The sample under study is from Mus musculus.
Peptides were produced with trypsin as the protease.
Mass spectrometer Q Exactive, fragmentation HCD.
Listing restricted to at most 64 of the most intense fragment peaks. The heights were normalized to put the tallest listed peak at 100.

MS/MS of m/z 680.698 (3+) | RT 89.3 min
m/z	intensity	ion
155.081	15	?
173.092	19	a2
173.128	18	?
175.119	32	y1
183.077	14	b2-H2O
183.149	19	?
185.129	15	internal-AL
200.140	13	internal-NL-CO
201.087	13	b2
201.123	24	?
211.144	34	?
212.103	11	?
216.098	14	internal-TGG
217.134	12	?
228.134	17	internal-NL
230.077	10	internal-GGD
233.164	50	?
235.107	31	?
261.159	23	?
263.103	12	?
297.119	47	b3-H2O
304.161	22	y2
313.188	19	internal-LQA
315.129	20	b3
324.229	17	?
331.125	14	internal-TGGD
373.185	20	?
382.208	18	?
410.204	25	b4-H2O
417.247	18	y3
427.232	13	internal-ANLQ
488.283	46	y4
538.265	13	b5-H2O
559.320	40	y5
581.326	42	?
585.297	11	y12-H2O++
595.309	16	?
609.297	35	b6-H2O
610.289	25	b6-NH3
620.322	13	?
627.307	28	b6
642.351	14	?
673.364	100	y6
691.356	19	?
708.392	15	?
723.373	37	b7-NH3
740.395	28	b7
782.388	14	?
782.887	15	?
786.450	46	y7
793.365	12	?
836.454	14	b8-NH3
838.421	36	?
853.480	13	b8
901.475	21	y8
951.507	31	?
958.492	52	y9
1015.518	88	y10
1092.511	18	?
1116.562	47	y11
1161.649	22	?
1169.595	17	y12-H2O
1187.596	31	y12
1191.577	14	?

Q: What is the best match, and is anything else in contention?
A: EANLQALIATGGDINAAIER
Confidence: secure
Alternative assignments: none found

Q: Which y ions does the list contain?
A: y1, y2, y3, y4, y5, y6, y7, y8, y9, y10, y11 and y12.

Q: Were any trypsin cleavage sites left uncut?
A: The peptide contains none.

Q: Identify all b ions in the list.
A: b2, b3, b6, b7 and b8.

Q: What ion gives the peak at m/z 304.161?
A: Assignment for m/z 304.161: y2, i.e. the last 2 residues (ER), charge 1+.